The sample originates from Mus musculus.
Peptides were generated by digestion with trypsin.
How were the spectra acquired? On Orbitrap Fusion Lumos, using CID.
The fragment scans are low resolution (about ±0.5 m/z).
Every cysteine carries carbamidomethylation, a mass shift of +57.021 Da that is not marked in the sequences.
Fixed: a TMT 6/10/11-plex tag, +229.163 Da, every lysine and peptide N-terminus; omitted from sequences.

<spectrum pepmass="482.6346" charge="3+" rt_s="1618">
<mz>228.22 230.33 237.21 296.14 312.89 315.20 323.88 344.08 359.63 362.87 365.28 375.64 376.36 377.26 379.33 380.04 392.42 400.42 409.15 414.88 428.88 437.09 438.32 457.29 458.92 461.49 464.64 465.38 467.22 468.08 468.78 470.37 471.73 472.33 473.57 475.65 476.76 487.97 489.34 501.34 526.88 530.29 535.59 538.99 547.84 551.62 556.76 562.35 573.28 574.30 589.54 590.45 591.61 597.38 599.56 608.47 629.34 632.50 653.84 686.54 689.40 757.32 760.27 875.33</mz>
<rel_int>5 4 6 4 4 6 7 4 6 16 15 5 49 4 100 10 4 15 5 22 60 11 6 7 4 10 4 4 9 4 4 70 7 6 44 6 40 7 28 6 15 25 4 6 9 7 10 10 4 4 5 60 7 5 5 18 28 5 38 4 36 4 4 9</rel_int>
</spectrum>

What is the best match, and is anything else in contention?
YHVQVTIK - 0.99

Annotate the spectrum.
b3^2 315.20
a1 365.28
y1 376.36
y1 M+1 377.26
b4^2 379.33
y5-H2O^2 400.42
b5^2 428.88
y6^2 458.92
b6-H2O^2 470.37
y2-NH3 472.33
precursor-H2O^3 476.76
y2 489.34
b7-H2O^2 526.88
b2 530.29
y3 590.45
y3 M+1 591.61
b3 629.34
y4 689.40
b4 757.32

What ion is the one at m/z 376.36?
The annotation at m/z 376.36 is y1, which stands for the last residue (K), charge 1+.

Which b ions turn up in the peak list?
b2, b3, b4 and b5.

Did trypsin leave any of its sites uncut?
No missed sites.

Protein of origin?
Translation initiation factor IF-3, mitochondrial (Mtif3, Q9CZD5), residues 184 to 191.